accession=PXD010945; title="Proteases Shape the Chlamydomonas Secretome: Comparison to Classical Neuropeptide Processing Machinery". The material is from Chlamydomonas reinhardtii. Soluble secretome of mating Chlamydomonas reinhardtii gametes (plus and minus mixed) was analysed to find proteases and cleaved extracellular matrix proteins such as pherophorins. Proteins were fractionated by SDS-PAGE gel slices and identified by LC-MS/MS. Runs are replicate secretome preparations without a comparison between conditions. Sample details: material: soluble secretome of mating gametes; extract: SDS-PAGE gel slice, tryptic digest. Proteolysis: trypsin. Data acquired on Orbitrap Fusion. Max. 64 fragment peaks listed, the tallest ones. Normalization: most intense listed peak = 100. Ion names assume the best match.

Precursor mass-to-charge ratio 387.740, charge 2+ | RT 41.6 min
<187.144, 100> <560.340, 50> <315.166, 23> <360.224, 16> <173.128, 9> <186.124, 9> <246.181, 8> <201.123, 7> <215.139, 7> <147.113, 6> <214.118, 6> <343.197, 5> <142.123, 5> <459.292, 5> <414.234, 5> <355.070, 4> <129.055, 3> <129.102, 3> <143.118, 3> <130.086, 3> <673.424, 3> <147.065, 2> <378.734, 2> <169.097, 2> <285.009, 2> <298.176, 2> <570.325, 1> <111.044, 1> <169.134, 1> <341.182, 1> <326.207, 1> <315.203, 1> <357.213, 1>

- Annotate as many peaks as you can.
  129.102  y1-H2O
130.086  y1-NH3
147.113  y1
173.128  internal TV-CO
186.124  internal VN-CO
187.144  a2
201.123  internal TV
214.118  internal VN
215.139  b2
246.181  y2
298.176  b3-H2O
315.166  internal TVN
343.197  y3-NH3
360.224  y3
378.734  parent-H2O++
414.234  internal TVNV
459.292  y4
560.340  y5
673.424  y6

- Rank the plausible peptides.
  TITVNVK [0.99]